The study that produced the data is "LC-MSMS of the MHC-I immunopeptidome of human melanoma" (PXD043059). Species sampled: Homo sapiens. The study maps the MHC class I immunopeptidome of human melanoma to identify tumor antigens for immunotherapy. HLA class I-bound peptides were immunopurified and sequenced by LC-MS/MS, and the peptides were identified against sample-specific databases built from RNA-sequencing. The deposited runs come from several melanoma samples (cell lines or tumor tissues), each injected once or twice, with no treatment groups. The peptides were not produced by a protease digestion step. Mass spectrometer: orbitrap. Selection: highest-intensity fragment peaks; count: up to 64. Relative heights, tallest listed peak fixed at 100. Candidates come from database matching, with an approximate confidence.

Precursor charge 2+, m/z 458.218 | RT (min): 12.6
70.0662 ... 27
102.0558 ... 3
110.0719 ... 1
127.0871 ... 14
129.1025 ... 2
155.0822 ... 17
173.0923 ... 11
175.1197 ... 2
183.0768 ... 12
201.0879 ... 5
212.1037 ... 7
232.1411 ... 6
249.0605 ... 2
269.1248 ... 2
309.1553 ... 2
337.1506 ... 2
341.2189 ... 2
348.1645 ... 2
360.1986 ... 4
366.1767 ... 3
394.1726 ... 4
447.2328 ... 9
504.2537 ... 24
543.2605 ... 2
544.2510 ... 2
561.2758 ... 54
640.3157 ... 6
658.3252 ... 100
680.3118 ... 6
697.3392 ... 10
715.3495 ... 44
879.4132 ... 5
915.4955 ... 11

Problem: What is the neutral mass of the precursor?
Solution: It comes to 914.421 Da, via (m/z − 1.00728) × 2.

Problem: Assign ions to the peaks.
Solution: 658.3252 y7; 561.2758 y6; 715.3495 y8; 70.0662 imm(P); 504.2537 y5; 155.0822 int(GP); 127.0871 int(GP-CO); 183.0768 b2-H2O; 173.0923 a2; 697.3392 y8-H2O; 447.2328 y4; 212.1037 int(GPG); 232.1411 y2; 640.3157 y7-H2O; 201.0879 b2; 360.1986 y3; 394.1726 b5-H2O; 102.0558 a1; 175.1197 y1; 543.2605 y6-H2O; 337.1506 b4-H2O; 544.2510 y6-NH3; 269.1248 int(GPGG)

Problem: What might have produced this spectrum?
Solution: EAGPGGSQGR
How sure: confident

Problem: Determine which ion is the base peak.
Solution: The ion observed at m/z 658.3252 is y7. It represents the last 7 residues (PGGSQGR), charge 1+.

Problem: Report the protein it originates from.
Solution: Nucleolar MIF4G domain-containing protein 1 (NOM1, Q5C9Z4), residues 9 to 18.

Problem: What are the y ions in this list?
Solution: y1, y2, y3, y4, y5, y6, y7 and y8.